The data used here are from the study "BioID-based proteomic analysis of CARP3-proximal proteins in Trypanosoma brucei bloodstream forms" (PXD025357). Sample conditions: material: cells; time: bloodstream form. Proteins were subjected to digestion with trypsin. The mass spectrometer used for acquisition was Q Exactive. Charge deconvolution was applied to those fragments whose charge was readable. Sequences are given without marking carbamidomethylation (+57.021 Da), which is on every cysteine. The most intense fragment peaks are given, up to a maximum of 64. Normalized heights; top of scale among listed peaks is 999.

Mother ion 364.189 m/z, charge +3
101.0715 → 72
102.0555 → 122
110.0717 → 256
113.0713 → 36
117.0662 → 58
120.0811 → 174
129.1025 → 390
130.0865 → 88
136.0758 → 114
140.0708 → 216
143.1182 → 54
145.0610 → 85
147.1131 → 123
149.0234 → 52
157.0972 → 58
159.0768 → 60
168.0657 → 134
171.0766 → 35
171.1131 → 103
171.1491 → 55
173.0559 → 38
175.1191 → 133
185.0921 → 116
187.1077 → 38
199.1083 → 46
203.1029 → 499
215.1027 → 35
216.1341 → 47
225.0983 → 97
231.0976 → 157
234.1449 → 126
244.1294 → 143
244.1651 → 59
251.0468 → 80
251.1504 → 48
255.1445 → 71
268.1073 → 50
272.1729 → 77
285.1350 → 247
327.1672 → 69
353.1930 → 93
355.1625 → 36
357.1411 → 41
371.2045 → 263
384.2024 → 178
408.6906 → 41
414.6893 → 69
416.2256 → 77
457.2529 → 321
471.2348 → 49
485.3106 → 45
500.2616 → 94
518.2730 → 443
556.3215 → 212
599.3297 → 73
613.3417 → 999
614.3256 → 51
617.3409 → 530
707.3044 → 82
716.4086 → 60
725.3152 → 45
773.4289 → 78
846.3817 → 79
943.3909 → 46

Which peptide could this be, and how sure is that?
TESGVVFHSK (almost certain)

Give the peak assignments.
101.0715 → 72 unknown
102.0555 → 122 immonium E
110.0717 → 256 immonium H
113.0713 → 36 unknown
117.0662 → 58 unknown
120.0811 → 174 immonium F
129.1025 → 390 y1-H2O
130.0865 → 88 y1-NH3
136.0758 → 114 unknown
140.0708 → 216 unknown
143.1182 → 54 unknown
145.0610 → 85 unknown
147.1131 → 123 y1
149.0234 → 52 unknown
157.0972 → 58 unknown
159.0768 → 60 unknown
168.0657 → 134 unknown
171.0766 → 35 unknown
171.1131 → 103 unknown
171.1491 → 55 unknown
173.0559 → 38 unknown
175.1191 → 133 unknown
185.0921 → 116 unknown
187.1077 → 38 unknown
199.1083 → 46 unknown
203.1029 → 499 a2
215.1027 → 35 unknown
216.1341 → 47 y2-H2O
225.0983 → 97 unknown
231.0976 → 157 b2
234.1449 → 126 y2
244.1294 → 143 internal SGV
244.1651 → 59 unknown
251.0468 → 80 unknown
251.1504 → 48 unknown
255.1445 → 71 unknown
268.1073 → 50 unknown
272.1729 → 77 unknown
285.1350 → 247 unknown
327.1672 → 69 unknown
353.1930 → 93 y3-H2O
355.1625 → 36 unknown
357.1411 → 41 b4-H2O
371.2045 → 263 y3
384.2024 → 178 internal VFH
408.6906 → 41 unknown
414.6893 → 69 unknown
416.2256 → 77 unknown
457.2529 → 321 unknown
471.2348 → 49 internal VFHS
485.3106 → 45 unknown
500.2616 → 94 y4-H2O
518.2730 → 443 y4
556.3215 → 212 unknown
599.3297 → 73 y5-H2O
613.3417 → 999 unknown
614.3256 → 51 unknown
617.3409 → 530 y5
707.3044 → 82 unknown
716.4086 → 60 y6
725.3152 → 45 unknown
773.4289 → 78 y7
846.3817 → 79 unknown
943.3909 → 46 unknown

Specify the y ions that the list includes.
y1, y2, y3, y4, y5, y6 and y7.

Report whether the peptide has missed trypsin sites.
No.

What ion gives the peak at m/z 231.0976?
m/z 231.0976 represents b2, namely the first 2 residues (TE), charge 1+.

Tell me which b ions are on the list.
b2.